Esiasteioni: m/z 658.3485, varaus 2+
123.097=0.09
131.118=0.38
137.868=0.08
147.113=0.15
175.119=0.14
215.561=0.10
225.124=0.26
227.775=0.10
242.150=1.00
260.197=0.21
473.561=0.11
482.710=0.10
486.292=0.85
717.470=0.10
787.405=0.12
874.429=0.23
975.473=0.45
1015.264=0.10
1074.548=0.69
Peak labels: y1 +K = 147.113; y2 +I = 260.197; y4 +PE = 486.292; y6 +WD = 787.405; y7 +S = 874.429; y8 +T = 975.473; y9 +V = 1074.548; b2 +LQ = 242.150; b2-NH3 = 225.124
Likeliest peptide: LQVTSWDPEIK
Conf.: very strong
Other candidates: none in contention
Mods: none; Chemical formula: C60H94N14O19; Theoretical neutral mass: 1314.6820 Da; Intensity explained: 75%; Cleavages seen: 7 of 10; Taxon: Candidatus Nitrosocaldus; Order not shown by the fragments: L1-Q2, W6-D7, P8-E9

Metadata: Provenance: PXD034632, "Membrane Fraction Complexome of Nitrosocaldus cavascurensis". Sample from Candidatus Nitrosocaldus cavascurensis. The digesting enzyme was trypsin. Note that the instrument was Q Exactive HF. These are deconvoluted peaks, so an ion of higher charge, the precursor included, can appear at its 1+ m/z.